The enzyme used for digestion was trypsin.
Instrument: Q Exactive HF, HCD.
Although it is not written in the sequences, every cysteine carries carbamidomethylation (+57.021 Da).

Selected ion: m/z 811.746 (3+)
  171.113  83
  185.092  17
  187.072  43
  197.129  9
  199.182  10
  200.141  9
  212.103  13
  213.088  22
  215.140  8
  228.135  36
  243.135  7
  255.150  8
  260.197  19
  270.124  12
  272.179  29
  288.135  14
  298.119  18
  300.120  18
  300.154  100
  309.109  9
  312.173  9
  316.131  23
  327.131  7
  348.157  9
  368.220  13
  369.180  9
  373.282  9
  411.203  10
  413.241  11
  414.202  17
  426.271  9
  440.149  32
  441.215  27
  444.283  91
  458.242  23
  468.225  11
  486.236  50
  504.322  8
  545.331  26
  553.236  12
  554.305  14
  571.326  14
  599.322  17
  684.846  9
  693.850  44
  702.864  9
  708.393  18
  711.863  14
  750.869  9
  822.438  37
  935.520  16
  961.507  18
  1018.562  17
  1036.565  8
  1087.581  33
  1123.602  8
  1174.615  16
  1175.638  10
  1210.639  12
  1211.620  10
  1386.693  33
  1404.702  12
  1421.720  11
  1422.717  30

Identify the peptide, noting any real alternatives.
GLEWIGEINPNSSTINYTPSLK, secure, 99%

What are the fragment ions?
ion	m/z
b3	300.154
y4	444.283
b2	171.113
b4	486.236
int. GE	187.072
y7	822.438
int. IN	228.135
y5	545.331
int. EW	316.131
a4	458.242
y2	260.197
y6	708.393
int. EW-H2O	298.119
y9-H2O	1018.562
int. GEIN	414.202
b5	599.322
int. PS	185.092
y8	935.520
int. EW-CO	288.135
a5	571.326
int. NP	212.103
y11	1210.639
y13-NH3	1404.702
b4-H2O	468.225
y13	1421.720
int. IGEI	413.241
int. IN-CO	200.141
int. TI-H2O	197.129
y4-H2O	426.271
int. TI	215.140
y9	1036.565
y10	1123.602
int. LE	243.135

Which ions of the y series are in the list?
y2, y4, y5, y6, y7, y8, y9, y10, y11 and y13.

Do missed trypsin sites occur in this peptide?
None were missed.

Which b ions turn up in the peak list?
b2, b3, b4 and b5.

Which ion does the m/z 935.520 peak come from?
mz=935.520; ion=y8; description=the last 8 residues (INYTPSLK), charge 1+